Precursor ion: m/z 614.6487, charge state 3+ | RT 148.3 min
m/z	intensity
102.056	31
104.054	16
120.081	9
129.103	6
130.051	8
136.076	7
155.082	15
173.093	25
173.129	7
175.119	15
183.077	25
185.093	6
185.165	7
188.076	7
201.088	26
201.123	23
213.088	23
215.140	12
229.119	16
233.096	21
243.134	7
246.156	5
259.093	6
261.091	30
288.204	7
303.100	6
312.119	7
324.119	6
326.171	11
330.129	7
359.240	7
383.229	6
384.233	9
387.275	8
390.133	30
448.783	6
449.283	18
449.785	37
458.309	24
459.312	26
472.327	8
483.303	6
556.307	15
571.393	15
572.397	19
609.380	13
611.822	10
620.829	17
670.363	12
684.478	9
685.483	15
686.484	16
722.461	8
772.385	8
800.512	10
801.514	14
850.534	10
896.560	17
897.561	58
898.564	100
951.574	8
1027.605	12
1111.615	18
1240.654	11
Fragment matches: {"y1": 175.119, "y2": 246.156, "y3": 359.240, "y4": 472.327, "y5": 609.380, "y6": 722.461, "y8": 850.534, "y9": 951.574, "y11": 1111.615, "y11++": 556.307, "y12": 1240.654, "y12++": 620.829, "y13++": 670.363, "b2": 261.091, "b3": 390.133, "y12-H2O++": 611.822, "a2": 233.096, "immonium E": 102.056, "immonium M": 104.054}
Peptide: MEEIVEGCTGALHILAR, probability 99%
Modifications: none; Molecular formula: C78H132N22O25S2; Monoisotopic mass: 1840.9175 Da; Precursor error: +3.7 ppm; Order not fixed by the main ion series: M1-E2, G7-C8, G10-A11

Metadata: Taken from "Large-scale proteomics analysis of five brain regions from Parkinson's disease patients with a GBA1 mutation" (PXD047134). Organism(s): Homo sapiens. Experimental condition: material: brain tissue; clinical group: idiopathic Parkinson's disease. Peptides were produced with trypsin as the protease. Acquired on Q Exactive HF with HCD.